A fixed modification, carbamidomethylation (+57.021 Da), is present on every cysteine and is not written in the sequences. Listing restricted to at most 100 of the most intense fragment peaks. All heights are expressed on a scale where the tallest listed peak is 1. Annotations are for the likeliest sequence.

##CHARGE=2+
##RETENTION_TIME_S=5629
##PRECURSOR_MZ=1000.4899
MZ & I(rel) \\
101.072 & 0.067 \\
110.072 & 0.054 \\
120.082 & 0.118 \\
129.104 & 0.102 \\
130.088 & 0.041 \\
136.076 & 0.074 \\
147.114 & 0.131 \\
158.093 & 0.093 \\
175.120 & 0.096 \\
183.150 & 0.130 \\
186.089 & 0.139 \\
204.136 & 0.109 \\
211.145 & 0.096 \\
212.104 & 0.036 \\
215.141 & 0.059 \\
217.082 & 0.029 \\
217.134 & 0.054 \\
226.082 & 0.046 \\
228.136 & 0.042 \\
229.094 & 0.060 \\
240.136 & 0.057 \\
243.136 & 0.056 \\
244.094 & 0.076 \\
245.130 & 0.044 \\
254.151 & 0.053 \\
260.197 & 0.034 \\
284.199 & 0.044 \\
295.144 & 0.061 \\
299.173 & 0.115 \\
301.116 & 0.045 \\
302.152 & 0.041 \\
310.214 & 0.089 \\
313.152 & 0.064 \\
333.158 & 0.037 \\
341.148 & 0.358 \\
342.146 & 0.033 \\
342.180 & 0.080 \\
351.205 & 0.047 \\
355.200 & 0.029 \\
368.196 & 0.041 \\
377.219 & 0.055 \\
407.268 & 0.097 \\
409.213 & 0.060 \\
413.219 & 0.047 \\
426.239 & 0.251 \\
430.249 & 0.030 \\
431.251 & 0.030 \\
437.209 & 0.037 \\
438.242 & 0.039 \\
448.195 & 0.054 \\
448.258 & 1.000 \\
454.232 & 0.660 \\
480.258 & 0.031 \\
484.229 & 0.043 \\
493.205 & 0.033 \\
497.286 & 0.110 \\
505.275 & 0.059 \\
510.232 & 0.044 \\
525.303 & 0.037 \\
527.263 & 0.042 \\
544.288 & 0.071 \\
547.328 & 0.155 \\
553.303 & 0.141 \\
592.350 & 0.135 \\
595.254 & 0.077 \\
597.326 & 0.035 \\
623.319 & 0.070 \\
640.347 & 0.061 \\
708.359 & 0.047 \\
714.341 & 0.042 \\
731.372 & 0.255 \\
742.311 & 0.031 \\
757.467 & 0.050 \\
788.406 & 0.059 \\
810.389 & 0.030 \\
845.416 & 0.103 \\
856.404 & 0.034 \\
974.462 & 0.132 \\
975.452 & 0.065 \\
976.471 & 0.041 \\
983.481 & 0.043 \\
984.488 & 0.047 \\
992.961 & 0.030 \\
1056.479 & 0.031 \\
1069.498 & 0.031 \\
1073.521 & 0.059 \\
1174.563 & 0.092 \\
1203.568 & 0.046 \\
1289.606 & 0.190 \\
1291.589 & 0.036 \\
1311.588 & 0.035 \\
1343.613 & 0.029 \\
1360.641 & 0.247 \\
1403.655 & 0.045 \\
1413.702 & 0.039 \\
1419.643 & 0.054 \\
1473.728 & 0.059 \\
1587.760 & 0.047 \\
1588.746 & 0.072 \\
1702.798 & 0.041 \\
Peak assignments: [(175.120, "y(1)"), (377.219, "y(3)"), (505.275, "y(4)"), (731.372, "y(6)"), (845.416, "y(7)"), (974.462, "y(8)"), (1073.521, "y(9)"), (1289.606, "y(11)"), (1360.641, "y(12)"), (1473.728, "y(13)"), (1587.760, "y(14)"), (186.089, "b(2)"), (299.173, "b(3)"), (413.219, "b(4)"), (527.263, "b(5)"), (640.347, "b(6)"), (714.341, "y(6)-17"), (1343.613, "y(12)-17"), (510.232, "b(5)-17"), (623.319, "b(6)-17"), (158.093, "a(2)"), (341.148, "int ENP"), (342.180, "int LNN"), (101.072, "imm Q")]
Proposed peptide: NALNNLADTVENPEQTTR
ID confidence: 99%
Chemical formula: C81H134N26O33
Backbone bonds with an ion: 13 of 17
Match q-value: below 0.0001
Protein: UTP--glucose-1-phosphate uridylyltransferase (UGP1, Q59KI0)
Residues: 31-48
Taxon: Candida albicans
Measured neutral mass: 1998.965 Da
Order taken from the database: N1-A2, D8-T9, P13-E14

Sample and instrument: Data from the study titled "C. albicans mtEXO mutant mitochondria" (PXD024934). Organism: Candida albicans. Experimental condition: material: isolated mitochondria; extract: FASP trypsin digest. The digest was prepared with trypsin. Fragmentation: HCD; instrument: LTQ Orbitrap Elite.